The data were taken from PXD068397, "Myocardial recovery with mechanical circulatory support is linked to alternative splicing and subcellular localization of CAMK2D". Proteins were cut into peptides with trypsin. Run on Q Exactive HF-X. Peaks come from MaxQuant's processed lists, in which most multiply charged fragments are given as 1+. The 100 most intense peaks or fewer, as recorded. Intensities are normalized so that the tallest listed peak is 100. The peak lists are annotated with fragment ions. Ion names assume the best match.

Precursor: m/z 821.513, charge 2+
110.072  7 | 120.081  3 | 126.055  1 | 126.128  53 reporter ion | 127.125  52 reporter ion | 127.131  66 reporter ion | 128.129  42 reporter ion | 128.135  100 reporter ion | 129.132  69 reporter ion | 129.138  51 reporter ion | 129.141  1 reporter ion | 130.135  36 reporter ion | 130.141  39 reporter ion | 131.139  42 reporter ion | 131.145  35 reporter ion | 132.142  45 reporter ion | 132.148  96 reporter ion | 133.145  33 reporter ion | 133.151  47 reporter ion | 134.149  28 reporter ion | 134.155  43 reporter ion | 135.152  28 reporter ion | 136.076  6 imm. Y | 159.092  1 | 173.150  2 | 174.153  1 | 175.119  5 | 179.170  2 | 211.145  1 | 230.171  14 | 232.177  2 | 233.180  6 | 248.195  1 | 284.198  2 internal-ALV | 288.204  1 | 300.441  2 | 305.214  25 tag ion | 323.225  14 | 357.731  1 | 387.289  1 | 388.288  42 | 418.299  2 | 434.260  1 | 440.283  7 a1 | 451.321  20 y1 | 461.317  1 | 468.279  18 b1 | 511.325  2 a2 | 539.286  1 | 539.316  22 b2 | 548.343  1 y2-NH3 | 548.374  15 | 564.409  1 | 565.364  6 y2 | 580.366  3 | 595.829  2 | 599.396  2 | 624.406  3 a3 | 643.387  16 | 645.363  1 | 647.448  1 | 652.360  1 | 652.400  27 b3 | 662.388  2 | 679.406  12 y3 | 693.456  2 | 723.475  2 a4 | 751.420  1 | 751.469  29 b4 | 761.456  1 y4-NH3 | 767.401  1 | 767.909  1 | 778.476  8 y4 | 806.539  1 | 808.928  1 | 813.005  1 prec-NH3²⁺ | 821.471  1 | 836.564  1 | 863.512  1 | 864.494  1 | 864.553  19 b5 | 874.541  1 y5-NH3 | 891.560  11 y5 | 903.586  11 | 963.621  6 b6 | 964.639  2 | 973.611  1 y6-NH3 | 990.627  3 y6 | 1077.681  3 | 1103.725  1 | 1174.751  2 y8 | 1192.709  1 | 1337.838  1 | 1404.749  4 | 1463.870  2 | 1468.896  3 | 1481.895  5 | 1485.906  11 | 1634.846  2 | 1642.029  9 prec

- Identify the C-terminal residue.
  Lysine (K).

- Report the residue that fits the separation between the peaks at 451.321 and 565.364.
  Here the gap is 114.043, a match for asparagine (N) with its residue mass of 114.043.

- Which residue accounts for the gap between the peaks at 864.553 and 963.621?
  The gap amounts to 99.068; the matching residue is valine (V) at residue mass 99.068.

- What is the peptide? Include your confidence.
  1) [TMTpro]-YALVLVNNK[TMTpro]	99%

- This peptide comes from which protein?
  Biglycan (BGN, P21810), residues 117 to 125.

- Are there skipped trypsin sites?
  There are none.

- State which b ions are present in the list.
  b1, b2, b3, b4, b5 and b6.

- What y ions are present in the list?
  y1, y2, y3, y4, y5, y6 and y8.